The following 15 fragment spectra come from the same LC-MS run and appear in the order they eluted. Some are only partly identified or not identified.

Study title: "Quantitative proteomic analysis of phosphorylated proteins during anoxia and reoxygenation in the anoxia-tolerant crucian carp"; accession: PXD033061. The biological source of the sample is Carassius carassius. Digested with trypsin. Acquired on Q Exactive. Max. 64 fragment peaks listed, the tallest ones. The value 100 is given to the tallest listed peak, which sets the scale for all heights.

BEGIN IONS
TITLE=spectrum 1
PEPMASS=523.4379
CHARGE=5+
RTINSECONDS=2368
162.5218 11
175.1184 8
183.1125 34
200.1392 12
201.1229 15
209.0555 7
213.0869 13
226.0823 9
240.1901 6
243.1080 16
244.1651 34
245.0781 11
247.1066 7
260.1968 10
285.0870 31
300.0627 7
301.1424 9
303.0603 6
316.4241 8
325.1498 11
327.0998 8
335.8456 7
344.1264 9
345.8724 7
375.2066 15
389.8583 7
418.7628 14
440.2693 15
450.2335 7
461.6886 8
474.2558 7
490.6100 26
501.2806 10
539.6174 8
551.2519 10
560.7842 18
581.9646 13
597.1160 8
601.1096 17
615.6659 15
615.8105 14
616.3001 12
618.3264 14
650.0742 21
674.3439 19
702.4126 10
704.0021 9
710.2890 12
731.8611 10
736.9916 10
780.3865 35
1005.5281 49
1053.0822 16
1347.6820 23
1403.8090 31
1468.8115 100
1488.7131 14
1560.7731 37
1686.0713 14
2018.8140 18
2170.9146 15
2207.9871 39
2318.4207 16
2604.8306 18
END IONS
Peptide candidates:
#1 NQYGS(ph)SHSLPDVQDHHIKDMPK: 0.25
#2 NQYGSS(ph)HSLPDVQDHHIKDMPK: 0.25
#3 NQYGSSHS(ph)LPDVQDHHIKDMPK: 0.25
#4 NQY(ph)GSSHSLPDVQDHHIKDMPK: 0.15
Assignments (top candidate):
y2: 244.1651
y3: 375.2066
y5: 618.3264
y8: 1005.5281
y8 3+: 335.8456
y9 2+: 560.7842
y11: 1347.6820
y11 2+: 674.3439
y12 2+: 731.8611
y13 2+: 780.3865
y19: 2207.9871
b2: 243.1080
y10-H2O 2+: 615.8105
y10-NH3 2+: 616.3001
b2-NH3: 226.0823
internal-DMP: 344.1264

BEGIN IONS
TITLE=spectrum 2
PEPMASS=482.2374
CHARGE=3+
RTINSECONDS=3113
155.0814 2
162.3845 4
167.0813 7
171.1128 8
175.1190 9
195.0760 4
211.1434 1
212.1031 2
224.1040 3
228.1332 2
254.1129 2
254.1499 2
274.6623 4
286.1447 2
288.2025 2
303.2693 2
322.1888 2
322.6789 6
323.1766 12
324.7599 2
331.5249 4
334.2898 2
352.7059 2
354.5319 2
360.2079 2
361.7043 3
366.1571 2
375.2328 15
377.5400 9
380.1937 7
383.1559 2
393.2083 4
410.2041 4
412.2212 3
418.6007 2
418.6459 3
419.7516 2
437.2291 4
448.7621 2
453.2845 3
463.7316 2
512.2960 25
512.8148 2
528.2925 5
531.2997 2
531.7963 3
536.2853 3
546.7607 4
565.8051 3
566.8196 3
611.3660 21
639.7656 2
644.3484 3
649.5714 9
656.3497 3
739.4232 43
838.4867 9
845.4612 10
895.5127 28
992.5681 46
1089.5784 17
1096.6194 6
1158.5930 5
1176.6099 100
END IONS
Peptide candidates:
#1 GLDS(ph)PGVQVHSLR: 0.99
Assignments:
y1: 175.1190
y2: 288.2025
y3: 375.2328
y4: 512.2960
y5: 611.3660
y6: 739.4232
y7: 838.4867
y7 2+: 419.7516
y8: 895.5127
y9: 992.5681
b2: 171.1128
b3: 286.1447
y6-NH3 2+: 361.7043
y10-H3PO4 2+: 531.2997
y11-H3PO4: 1176.6099
internal-PG: 155.0814
internal-VQ: 228.1332
internal-PGV: 254.1499

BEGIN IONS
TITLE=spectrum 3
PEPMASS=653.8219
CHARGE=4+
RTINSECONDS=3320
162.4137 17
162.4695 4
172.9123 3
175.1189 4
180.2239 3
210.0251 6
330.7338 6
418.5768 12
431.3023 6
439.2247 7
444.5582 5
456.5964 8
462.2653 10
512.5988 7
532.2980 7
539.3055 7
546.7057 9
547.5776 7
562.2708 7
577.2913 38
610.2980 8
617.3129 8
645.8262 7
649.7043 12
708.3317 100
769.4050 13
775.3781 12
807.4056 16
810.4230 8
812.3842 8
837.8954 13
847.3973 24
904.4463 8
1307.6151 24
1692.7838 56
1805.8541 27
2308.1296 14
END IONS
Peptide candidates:
#1 EFHHHKDKLNEYNIVMDTVSR: 0.90
Assignments:
y1: 175.1189
y4: 462.2653
y5: 577.2913
y6: 708.3317
y7: 807.4056
b13: 1692.7838
b14: 1805.8541
b13-H2O 2+: 837.8954

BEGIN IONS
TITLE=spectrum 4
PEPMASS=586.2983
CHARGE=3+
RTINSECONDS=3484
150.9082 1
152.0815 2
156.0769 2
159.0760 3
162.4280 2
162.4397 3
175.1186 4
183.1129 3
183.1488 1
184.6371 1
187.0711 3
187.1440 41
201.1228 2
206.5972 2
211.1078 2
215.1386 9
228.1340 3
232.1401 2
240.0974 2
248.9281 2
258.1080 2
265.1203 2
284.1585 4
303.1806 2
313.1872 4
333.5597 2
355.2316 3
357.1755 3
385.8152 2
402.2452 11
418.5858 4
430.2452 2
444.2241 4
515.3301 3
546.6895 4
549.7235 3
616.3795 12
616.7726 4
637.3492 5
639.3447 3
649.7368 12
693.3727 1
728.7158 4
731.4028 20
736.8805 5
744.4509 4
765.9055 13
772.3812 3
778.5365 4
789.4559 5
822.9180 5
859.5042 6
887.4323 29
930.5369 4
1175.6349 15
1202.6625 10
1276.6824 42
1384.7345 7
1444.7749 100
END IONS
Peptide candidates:
#1 TIS(ph)VTGSTAKDTIVAGR: 0.95
Assignments:
y1: 175.1186
y2: 232.1401
y3: 303.1806
y4: 402.2452
y5: 515.3301
y6: 616.3795
y7: 731.4028
y8: 859.5042
y9: 930.5369
y12: 1175.6349
y13: 1276.6824
b2: 215.1386
y15-H3PO4: 1444.7749
b3-H3PO4: 284.1585
a2: 187.1440
internal-TG: 159.0760
internal-VT-H2O: 183.1129
internal-VT: 201.1228
internal-VAG: 228.1340

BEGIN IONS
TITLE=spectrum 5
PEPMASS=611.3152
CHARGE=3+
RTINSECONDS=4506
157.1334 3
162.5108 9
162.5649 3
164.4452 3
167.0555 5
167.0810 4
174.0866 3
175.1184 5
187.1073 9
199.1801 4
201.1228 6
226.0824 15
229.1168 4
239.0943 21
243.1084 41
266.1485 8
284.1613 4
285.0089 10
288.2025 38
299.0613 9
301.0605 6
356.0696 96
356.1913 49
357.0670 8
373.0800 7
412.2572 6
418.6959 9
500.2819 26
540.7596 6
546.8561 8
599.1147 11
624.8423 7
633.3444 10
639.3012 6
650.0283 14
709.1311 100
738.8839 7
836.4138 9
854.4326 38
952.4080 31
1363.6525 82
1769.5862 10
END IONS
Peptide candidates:
#1 NQLLPSVKPTSS(ph)PDLR: 0.75
#2 NQLLPSVKPTS(ph)SPDLR: 0.20
Assignments (top candidate):
y1: 175.1184
y2: 288.2025
y4: 500.2819
y8: 952.4080
y9 2+: 540.7596
y12: 1363.6525
y13 2+: 738.8839
b2: 243.1084
b3: 356.1913
y8-H3PO4: 854.4326
y12-H3PO4 2+: 633.3444
b2-NH3: 226.0824
internal-SV: 187.1073
internal-DL-CO: 201.1228
internal-DL: 229.1168
internal-PSV-H2O: 266.1485
internal-PSV: 284.1613
internal-PSVK: 412.2572

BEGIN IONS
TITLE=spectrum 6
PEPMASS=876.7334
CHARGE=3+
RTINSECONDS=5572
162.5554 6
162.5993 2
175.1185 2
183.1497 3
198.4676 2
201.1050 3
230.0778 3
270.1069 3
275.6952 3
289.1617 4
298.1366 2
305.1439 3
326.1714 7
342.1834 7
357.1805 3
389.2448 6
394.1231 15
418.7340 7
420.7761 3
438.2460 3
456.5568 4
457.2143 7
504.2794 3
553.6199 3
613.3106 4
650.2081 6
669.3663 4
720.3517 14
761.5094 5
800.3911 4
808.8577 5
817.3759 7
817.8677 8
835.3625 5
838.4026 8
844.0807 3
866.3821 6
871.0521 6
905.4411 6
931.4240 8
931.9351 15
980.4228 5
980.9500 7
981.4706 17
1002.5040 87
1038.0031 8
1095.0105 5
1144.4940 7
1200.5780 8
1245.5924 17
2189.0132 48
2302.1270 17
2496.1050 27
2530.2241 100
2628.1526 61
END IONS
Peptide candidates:
#1 MPIDLVIDDREGGSKS(ph)DSEDITR: 0.55
#2 MPIDLVIDDREGGS(ph)KSDSEDITR: 0.35
Assignments (top candidate):
y1: 175.1185
y3: 389.2448
y4: 504.2794
y6: 720.3517
y14 2+: 808.8577
y17 2+: 980.4228
b3: 342.1834
b4: 457.2143
b6: 669.3663
y7-H2O: 817.3759
y17-H3PO4 2+: 931.4240
y18-H3PO4 2+: 980.9500
y20-H3PO4: 2189.0132
y20-H3PO4 2+: 1095.0105
y21-H3PO4: 2302.1270
a2: 201.1050
prec-H3PO4 3+: 844.0807
prec-NH3 3+: 871.0521
internal-PID: 326.1714

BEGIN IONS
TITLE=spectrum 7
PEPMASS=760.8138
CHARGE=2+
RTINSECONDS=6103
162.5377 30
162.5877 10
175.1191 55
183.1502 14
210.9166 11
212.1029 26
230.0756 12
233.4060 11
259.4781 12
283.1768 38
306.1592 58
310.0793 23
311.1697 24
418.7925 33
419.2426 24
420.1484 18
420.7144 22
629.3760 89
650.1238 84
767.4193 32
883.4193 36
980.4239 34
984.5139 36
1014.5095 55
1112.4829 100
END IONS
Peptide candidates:
#1 AAS(ph)VDNSS(ph)PLLMR: 0.85
#2 AAS(ph)VDNS(ph)SPLLMR: 0.15
Assignments (top candidate):
y1: 175.1191
y2: 306.1592
y3: 419.2426
y5: 629.3760
y7: 883.4193
y9: 1112.4829
b3: 310.0793
y8-NH3: 980.4239
y9-H3PO4: 1014.5095
b3-H3PO4: 212.1029
b4-H3PO4: 311.1697
internal-DN: 230.0756

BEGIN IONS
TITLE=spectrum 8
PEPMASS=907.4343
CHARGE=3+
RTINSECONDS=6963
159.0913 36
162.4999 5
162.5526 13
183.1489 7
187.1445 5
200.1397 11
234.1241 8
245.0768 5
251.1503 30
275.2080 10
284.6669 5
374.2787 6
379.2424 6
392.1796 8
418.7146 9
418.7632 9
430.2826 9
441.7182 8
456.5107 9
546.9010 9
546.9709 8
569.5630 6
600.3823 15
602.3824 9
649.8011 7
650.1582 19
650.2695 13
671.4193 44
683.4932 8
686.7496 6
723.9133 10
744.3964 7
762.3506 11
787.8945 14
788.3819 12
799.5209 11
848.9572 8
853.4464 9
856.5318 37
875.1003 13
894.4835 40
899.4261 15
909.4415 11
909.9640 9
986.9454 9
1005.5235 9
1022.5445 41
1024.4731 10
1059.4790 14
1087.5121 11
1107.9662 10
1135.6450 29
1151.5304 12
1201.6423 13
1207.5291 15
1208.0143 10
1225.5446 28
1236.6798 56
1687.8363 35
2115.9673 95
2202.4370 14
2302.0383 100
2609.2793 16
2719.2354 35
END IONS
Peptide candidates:
#1 AKS(ph)MDSSDLSDGPITLQEYLDVKK: 0.50
#2 AKSMDS(ph)SDLSDGPITLQEYLDVKK: 0.20
#3 AKSMDSS(ph)DLSDGPITLQEYLDVKK: 0.15
Assignments (top candidate):
y2: 275.2080
y3: 374.2787
y5: 602.3824
y7: 894.4835
y8: 1022.5445
y9: 1135.6450
y10: 1236.6798
y12 2+: 723.9133
y15 2+: 853.4464
b2: 200.1397
y8-NH3: 1005.5235
b20-NH3 2+: 1107.9662
internal-YLD: 392.1796

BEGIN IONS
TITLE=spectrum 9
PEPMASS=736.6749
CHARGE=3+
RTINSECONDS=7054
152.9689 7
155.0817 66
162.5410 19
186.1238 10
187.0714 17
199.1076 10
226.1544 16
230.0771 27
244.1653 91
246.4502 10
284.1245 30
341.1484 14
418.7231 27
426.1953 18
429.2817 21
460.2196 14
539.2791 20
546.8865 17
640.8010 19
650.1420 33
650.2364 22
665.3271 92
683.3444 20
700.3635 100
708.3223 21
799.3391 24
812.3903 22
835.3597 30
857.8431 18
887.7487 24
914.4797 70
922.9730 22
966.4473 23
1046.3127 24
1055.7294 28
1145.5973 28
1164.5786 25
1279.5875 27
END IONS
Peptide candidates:
#1 GPEGFTTYLETTLSS(ph)DGKPK: 0.60
#2 GPEGFTTYLETTLS(ph)SDGKPK: 0.25
Assignments (top candidate):
y2: 244.1653
y4: 429.2817
b2: 155.0817
b3: 284.1245
b4: 341.1484
y2-H2O: 226.1544
y7-H3PO4: 700.3635
b8-H2O: 835.3597
b12-H2O: 1279.5875
internal-GK: 186.1238
internal-EG: 187.0714

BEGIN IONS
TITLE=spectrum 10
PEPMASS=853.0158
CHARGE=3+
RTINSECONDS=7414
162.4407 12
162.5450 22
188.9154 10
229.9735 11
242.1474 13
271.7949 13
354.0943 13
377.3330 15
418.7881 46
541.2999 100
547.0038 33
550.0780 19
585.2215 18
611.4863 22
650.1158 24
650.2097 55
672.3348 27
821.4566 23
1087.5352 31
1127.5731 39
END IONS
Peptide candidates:
#1 AGLASVFNEDDDS(ph)EPEEMPPEAK: 0.35
#2 AGLAS(ph)VFNEDDDSEPEEMPPEAK: 0.25
Assignments (top candidate):
y5: 541.2999
y6: 672.3348
b3: 242.1474

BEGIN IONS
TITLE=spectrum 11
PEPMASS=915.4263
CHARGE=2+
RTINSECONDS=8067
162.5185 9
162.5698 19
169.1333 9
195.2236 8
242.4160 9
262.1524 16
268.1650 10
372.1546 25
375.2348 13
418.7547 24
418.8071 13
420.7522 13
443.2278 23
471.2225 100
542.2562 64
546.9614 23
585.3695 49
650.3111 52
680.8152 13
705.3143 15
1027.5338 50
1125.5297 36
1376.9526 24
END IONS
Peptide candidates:
#1 (pyro)-QYPVAYGTQSS(ph)PILSR: 0.70
#2 (pyro)-QYPVAYGTQS(ph)SPILSR: 0.15
Assignments (top candidate):
y2: 262.1524
y3: 375.2348
y5: 585.3695
y10: 1125.5297
b3: 372.1546
b4: 471.2225
b5: 542.2562
b6: 705.3143
a4: 443.2278
internal-PVA: 268.1650

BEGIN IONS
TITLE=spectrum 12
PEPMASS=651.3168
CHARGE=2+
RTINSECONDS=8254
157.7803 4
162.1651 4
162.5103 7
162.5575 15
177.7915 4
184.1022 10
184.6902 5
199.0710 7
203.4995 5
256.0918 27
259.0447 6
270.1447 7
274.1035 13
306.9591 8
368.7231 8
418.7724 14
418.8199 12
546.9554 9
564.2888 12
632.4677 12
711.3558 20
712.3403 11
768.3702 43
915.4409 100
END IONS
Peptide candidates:
#1 DTGLFGFGFGGAR: 0.90
Assignments:
y6: 564.2888
y7: 711.3558
y8: 768.3702
y9: 915.4409
b3: 274.1035
b2-H2O: 199.0710
b3-H2O: 256.0918

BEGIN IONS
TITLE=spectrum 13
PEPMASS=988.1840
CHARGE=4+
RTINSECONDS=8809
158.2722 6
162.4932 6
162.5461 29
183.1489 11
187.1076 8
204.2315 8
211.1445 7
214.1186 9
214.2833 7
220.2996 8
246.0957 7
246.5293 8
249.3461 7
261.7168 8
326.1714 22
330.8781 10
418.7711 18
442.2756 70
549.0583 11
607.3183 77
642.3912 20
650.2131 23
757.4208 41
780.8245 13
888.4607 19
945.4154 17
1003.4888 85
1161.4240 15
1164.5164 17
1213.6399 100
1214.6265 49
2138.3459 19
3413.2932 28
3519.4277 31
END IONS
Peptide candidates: no reliable match

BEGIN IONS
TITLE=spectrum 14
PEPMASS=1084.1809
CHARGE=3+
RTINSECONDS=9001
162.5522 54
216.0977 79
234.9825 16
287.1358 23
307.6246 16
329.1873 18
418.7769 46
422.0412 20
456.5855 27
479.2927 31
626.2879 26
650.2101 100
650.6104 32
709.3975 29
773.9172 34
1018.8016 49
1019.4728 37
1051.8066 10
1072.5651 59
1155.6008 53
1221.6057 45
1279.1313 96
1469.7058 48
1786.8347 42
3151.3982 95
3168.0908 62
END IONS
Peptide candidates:
#1 SQAQS(ph)LDMPVLTIASEYYTPHEMVGFKK: 0.75
#2 SQAQSLDMPVLTIASEYYT(ph)PHEMVGFKK: 0.10
Assignments (top candidate):
y4: 479.2927
y6: 709.3975
y9: 1072.5651
y15: 1786.8347
y20 2+: 1155.6008
b2: 216.0977
b3: 287.1358

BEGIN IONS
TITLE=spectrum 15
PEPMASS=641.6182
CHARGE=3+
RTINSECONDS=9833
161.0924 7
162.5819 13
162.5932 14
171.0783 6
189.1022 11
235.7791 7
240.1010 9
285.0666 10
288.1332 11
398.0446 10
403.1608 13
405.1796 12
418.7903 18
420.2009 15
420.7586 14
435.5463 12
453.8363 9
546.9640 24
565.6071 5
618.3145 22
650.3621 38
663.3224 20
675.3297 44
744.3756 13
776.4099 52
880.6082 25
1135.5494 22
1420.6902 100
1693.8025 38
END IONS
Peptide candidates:
#1 S(ph)TSFADVMDILKDMNR: 0.40
#2 ST(ph)SFADVMDILKDMNR: 0.35
#3 STS(ph)FADVMDILKDMNR: 0.15
Assignments (top candidate):
y3: 420.2009
y5: 663.3224
y6: 776.4099
y9: 1135.5494
y11 2+: 675.3297
y12: 1420.6902
b2-H3PO4: 171.0783
b4-H3PO4: 405.1796